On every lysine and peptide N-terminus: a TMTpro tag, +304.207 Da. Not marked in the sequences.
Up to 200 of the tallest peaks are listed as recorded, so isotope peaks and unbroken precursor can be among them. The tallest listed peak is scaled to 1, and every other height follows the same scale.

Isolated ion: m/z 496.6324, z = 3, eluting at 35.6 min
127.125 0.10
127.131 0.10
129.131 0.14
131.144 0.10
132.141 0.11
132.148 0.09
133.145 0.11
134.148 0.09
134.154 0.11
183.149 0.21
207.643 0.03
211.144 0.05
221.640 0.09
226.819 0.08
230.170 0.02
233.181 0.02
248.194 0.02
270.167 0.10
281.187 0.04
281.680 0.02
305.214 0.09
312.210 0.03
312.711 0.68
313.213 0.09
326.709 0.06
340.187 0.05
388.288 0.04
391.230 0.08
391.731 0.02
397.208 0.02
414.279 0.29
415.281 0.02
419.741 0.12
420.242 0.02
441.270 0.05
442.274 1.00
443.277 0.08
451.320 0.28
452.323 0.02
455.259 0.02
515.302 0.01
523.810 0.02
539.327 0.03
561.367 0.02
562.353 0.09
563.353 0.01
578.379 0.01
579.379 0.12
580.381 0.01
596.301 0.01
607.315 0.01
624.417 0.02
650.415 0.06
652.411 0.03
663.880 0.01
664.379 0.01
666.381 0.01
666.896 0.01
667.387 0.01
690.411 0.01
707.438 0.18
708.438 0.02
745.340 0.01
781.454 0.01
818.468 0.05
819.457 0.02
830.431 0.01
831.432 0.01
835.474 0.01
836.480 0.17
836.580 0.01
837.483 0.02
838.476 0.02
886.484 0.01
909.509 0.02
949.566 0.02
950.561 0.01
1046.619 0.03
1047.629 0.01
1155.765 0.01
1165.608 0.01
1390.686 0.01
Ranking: {"HPIEGAQK": "99%"}
Mods: only the fixed ones
Molecular formula: C54[13C]14H112N14[15N]4O18
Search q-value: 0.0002
Organism: Bdellovibrio bacteriovorus
Observed mass: 1486.875 Da
Order not shown by the fragments: none
Assignments:
127.13	tag reporter
127.13	tag reporter
129.13	tag reporter
131.14	tag reporter
132.14	tag reporter
132.15	tag reporter
133.15	tag reporter
134.15	tag reporter
134.15	tag reporter
183.15	PI-CO internal
211.14	PI internal
221.64	b1²⁺
270.17	b2²⁺
281.68	y2-NH3²⁺
305.21	tag ion
326.71	b3²⁺
340.19	PIE internal
391.23	b4²⁺
391.73	b4²⁺ isotope
397.21	PIEG internal
414.28	a1
415.28	a1 isotope
419.74	b5²⁺
420.24	b5²⁺ isotope
442.27	b1
443.28	b1 isotope
451.32	y1
452.32	y1 isotope
455.26	b6²⁺
515.30	y7-NH3²⁺
523.81	y7²⁺
539.33	b2
561.37	y2-H2O
562.35	y2-NH3
563.35	y2-NH3 isotope
579.38	y2
580.38	y2 isotope
596.30	PIEGAQ internal
624.42	a3
650.42	y3
652.41	b3
690.41	y4-NH3
707.44	y4
708.44	y4 isotope
781.45	b4
818.47	y5-H2O
819.46	y5-NH3
836.48	y5
837.48	y5 isotope
838.48	b5
909.51	b6
949.57	y6
950.56	y6 isotope
1046.62	y7
1047.63	y7 isotope

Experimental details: The sample was taken from Bdellovibrio bacteriovorus HD100. Conditions of this sample: strain: HD100 and K-12 MG1655; material: cell pellet; genotype: wild type; medium: Ca/HEPES buffer. The enzyme used for digestion was trypsin. Measured on Orbitrap Fusion Lumos.